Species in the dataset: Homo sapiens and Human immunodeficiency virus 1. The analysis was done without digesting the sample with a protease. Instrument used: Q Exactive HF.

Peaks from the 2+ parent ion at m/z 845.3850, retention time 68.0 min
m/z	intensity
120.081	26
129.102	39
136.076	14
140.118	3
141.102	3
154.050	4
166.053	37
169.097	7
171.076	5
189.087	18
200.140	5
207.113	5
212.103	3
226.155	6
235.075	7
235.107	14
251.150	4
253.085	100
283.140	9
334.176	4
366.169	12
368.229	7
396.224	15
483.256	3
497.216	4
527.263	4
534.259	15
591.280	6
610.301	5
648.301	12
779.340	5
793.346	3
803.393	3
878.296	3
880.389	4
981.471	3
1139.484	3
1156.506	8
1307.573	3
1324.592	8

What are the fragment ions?
253.085 y2+ | 166.053 y1+ | 120.081 immonium F | 189.087 y2-CH4SO+ | 534.259 y5+ | 136.076 immonium Y | 235.107 b2+ | 366.169 y3+ | 648.301 y7+ | 283.140 int(GGPA) | 1324.592 b13+ | 1156.506 b11+ | 235.075 y2-H2O+ | 169.097 int(PA) | 591.280 y6+ | 207.113 a2+ | 779.340 y8+ | 334.176 b3+ | 880.389 y9+ | 793.346 b7-NH3+ | 1139.484 b11-NH3+ | 141.102 int(PA-CO) | 212.103 int(GGP) | 1307.573 b13-NH3+

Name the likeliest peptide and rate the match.
YAVNSQFTMGGPAISM[+15.9949] (confidence 99%)

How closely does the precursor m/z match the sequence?
Calc. m/z 845.3842, error +1.0 ppm.

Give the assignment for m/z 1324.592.
The m/z 1324.592 peak is b13+, meaning the first 13 residues (YAVNSQFTMGGPA), charge 1+.